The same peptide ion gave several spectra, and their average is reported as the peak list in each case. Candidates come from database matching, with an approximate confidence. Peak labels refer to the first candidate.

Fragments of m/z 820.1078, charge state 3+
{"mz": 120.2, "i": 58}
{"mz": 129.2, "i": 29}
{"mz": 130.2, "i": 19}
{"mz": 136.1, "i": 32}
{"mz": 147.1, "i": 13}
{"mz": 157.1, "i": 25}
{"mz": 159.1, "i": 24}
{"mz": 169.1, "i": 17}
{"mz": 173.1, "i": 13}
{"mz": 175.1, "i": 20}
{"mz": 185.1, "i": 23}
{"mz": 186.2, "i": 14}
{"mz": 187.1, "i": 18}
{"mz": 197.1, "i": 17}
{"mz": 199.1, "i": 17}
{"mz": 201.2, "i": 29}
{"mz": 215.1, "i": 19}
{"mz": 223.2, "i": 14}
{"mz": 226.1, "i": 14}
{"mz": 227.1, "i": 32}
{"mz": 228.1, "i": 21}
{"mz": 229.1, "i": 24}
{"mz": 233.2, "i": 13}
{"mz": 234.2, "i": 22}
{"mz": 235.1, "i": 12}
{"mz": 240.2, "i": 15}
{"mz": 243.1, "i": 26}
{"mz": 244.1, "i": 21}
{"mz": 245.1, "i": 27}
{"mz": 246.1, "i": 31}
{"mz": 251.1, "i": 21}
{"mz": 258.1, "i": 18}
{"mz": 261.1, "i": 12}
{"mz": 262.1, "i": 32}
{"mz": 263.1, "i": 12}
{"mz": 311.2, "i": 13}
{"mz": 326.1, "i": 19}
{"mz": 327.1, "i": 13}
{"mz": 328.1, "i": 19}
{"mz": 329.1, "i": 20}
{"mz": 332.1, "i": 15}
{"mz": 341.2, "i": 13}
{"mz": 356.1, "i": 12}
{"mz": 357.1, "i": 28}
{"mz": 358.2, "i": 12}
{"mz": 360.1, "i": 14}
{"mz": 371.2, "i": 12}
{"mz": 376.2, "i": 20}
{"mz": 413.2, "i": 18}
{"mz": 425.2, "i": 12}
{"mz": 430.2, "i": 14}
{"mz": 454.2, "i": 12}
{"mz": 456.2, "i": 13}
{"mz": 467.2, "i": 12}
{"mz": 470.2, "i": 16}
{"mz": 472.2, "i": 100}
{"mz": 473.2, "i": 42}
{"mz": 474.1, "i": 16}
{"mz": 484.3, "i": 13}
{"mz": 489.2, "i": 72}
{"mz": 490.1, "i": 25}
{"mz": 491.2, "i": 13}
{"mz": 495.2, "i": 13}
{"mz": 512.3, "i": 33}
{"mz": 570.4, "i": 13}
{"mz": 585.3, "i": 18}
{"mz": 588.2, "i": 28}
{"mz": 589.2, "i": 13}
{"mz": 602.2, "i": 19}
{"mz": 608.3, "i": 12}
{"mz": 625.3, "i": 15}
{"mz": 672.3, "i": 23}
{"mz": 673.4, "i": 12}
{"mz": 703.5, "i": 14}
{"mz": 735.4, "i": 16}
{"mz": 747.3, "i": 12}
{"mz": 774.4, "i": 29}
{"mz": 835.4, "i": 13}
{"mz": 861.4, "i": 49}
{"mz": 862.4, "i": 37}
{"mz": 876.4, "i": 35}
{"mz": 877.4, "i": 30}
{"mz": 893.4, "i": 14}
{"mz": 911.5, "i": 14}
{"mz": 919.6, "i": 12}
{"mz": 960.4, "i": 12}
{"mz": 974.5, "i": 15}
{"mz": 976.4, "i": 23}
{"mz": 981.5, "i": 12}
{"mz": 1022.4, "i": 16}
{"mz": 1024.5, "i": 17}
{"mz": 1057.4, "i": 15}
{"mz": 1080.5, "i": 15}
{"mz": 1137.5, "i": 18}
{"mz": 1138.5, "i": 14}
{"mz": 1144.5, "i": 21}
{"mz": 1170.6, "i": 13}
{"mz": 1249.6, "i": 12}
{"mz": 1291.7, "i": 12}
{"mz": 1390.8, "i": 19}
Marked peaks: 147.1 is y1 +K; 246.1 is y2 +V; 472.2 is y4 +PE; 585.3 is y5 +L; 672.3 is y6 +S; 876.4 is y8 +GF; 1137.5 is y10 +NF; 974.5 is y17++; 185.1 is b2 +AL; 413.2 is b4 +NN; 512.3 is b5 +V; 625.3 is b6 +L; 981.5 is b9 +NQN; 229.1 is y2-NH3; 357.1 is y3-H2O; 454.2 is y4-H2O; 495.2 is b5-NH3; 608.3 is b6-NH3; 157.1 is a2; 1080.5 is b10 or y19++; 120.2 is Imm-F; 473.2 is y4 isotope; 673.4 is y6 isotope; 1138.5 is y10 isotope
Candidate: ALNNVLNQNVLQNFGFSLPEVK (prob. 99%)
PTMs: none; Elemental formula: C111H176N30O33; Theoretical neutral mass: 2457.3016 Da; Intensity explained: 30%; Residues whose order the peaks leave open: A1-L2, N7-N9, V10-Q12, N13-F14, G15-F16, P19-E20

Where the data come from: The origin of the sample is Zea mays. Fragmentation by HCD. Low-resolution MS/MS; allow 0.5 m/z on fragment masses.